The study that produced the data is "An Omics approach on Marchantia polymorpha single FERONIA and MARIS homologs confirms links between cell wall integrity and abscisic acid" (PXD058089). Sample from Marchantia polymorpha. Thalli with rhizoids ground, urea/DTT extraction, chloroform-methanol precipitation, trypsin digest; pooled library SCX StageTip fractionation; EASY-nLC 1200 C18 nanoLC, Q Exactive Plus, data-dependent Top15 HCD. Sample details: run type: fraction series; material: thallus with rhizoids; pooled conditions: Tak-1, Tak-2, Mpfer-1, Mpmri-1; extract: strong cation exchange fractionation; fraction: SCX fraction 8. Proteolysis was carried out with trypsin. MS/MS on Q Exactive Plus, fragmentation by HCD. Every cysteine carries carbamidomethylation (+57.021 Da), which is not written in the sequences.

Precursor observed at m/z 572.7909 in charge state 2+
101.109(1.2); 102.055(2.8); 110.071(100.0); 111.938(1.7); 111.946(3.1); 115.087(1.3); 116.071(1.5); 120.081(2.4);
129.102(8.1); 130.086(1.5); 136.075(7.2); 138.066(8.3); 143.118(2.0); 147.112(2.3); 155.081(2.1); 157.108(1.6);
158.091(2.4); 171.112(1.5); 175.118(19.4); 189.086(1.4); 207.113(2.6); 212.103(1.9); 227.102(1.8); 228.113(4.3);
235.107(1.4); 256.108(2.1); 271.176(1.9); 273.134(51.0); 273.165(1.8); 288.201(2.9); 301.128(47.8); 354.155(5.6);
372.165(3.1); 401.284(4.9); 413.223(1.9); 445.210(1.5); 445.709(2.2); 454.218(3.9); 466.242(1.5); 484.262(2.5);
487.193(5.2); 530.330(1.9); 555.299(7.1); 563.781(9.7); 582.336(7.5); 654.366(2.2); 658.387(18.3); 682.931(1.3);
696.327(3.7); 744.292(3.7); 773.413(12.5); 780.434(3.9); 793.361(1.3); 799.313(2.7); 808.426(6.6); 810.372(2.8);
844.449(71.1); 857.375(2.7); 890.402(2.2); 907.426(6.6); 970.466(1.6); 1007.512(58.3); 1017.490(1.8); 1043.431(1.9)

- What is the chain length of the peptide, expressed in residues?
  A total of 9 residues.

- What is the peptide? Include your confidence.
  HYADQELLR (99%)

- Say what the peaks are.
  {"102.055": "imm E", "110.071": "imm H", "136.075": "imm Y", "157.108": "y1-H2O", "158.091": "y1-NH3", "175.118": "y1", "207.113": "internal-YA-CO", "235.107": "internal-YA", "271.176": "y2-NH3", "273.134": "a2", "288.201": "y2", "301.128": "b2", "354.155": "b3-H2O", "372.165": "b3", "401.284": "y3", "487.193": "b4", "530.330": "y4", "563.781": "p-H2O(2+)", "658.387": "y5", "744.292": "b6", "773.413": "y6", "844.449": "y7", "857.375": "b7", "970.466": "b8", "1007.512": "y8"}

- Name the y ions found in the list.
  y1, y2, y3, y4, y5, y6, y7 and y8.

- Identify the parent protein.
  Voltage-gated hydrogen channel 1 (Mp_6g04450, A0AAF6BNG2), residues 232 to 240.

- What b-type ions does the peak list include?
  b2, b3, b4, b6, b7 and b8.